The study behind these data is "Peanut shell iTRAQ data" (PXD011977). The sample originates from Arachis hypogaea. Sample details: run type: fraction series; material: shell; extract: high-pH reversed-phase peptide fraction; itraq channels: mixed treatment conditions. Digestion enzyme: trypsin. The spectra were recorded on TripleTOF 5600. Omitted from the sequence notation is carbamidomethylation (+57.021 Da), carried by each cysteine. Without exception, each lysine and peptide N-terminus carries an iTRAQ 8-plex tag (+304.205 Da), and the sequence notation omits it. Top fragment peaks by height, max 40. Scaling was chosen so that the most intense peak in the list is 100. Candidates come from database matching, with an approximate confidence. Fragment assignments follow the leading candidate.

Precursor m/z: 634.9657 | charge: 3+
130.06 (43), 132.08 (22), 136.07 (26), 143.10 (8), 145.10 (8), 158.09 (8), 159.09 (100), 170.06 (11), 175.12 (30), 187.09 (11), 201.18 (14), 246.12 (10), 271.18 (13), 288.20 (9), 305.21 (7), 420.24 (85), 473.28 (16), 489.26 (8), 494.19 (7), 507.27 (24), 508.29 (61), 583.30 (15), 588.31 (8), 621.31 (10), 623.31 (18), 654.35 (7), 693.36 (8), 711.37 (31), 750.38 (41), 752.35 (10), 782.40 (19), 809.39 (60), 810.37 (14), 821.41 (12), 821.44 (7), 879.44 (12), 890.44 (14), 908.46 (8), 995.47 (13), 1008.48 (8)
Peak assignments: immonium Y (136.07), y1-NH3 (158.09), immonium W (159.09), y1 (175.12), y2-NH3 (271.18), y2 (288.20), b1 (420.24), b2-H2O (489.26), b2 (507.27), y4 (508.29), y5 (623.31), b3 (693.36), b4 (750.38), y6 (752.35), y7 (809.39), b5 (821.41), b6-H2O (890.44), b6 (908.46), y8 (995.47)
Possible identities:
- N[+0.9840]SWGASWGEDGYIR: 99%
Precursor error: -5.2 ppm | Bonds covered: 12 of 13 | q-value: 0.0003 | Measured neutral mass: 1901.875 Da | Order not shown by the fragments: G11-Y12